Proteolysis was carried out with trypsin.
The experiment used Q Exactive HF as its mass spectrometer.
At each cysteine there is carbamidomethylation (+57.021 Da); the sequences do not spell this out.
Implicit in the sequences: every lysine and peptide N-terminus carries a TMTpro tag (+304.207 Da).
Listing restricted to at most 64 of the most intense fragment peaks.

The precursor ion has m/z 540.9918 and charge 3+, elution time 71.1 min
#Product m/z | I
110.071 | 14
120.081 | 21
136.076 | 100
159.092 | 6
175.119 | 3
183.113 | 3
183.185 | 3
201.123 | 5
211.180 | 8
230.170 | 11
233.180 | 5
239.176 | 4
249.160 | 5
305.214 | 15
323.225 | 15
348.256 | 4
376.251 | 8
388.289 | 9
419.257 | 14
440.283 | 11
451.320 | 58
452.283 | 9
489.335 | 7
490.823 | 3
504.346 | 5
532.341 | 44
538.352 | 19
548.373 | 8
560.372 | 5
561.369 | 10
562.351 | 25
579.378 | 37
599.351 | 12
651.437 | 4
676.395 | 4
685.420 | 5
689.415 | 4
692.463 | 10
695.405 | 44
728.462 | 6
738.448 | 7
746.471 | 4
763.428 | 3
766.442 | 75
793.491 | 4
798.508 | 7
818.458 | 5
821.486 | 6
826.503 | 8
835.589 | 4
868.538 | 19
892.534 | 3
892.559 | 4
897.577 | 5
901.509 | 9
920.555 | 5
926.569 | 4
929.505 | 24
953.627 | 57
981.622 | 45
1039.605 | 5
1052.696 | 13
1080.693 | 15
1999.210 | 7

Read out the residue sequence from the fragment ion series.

The precursor's neutral mass is 1619.954 Da, given m/z 540.9918 and charge 3+.

Stepping through the y ions from the C-terminus, beginning from water plus a proton (19.018):
y1 451.320: +432.302 = K(+304.21)
y2 579.378: +128.058 = Q
y3 692.463: +113.085 = L/I
y5 926.569: +234.106 = a gap that fits A + Y, or F + S, or H + P (order open)
End of the y ladder to MH+: 694.39 = an unread stretch

The b series goes from the N-terminus, and its starting value is a proton (1.007):
b1 419.257: +418.250 = N with the terminal +304.21
b2 532.341: +113.084 = L/I
b3 695.405: +163.064 = Y
b4 766.442: +71.037 = A
b5 929.505: +163.063 = Y
From the last b ion to the whole peptide (MH+ - H2O): 673.45 = an unread stretch

NLYAYIQK matches; calculated mass 1619.953 Da. The steps do not tell L from I, so the letters chosen there are not shown by the ladders.

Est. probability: 0.99
Marked peaks:
ion	m/z
y1	451.320
y2	579.378
y3	692.463
y5	926.569
b1	419.257
b2	532.341
b3	695.405
b4	766.442
b5	929.505
y2-H2O	561.369
y2-NH3	562.351
a2	504.346
a4	738.448
a5	901.509
imm. Y	136.076
whole tag	305.214